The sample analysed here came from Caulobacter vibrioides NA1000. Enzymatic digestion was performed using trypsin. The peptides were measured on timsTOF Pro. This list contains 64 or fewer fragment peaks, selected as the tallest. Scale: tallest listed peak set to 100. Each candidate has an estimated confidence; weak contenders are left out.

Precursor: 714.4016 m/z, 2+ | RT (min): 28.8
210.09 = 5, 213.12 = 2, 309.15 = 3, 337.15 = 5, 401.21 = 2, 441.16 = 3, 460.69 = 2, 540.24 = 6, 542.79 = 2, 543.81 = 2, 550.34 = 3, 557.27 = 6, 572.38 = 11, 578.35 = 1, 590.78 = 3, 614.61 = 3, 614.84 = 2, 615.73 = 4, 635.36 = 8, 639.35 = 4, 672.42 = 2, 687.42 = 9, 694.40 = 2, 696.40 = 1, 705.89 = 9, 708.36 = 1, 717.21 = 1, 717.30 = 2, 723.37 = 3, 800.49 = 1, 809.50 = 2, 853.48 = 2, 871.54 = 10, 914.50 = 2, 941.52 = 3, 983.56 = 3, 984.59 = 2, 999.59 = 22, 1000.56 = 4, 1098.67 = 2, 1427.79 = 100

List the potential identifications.
- GTNGVQALDLVGRK	confident, 99%

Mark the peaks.
540.24 is b6-NH3 | 557.27 is b6 | 572.38 is y5 | 578.35 is y11++ | 635.36 is y12++ | 687.42 is y6 | 705.89 is p-NH3++ | 723.37 is b8-H2O | 800.49 is y7 | 871.54 is y8 | 999.59 is y9 | 1098.67 is y10 | 1427.79 is p

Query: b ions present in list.
b6.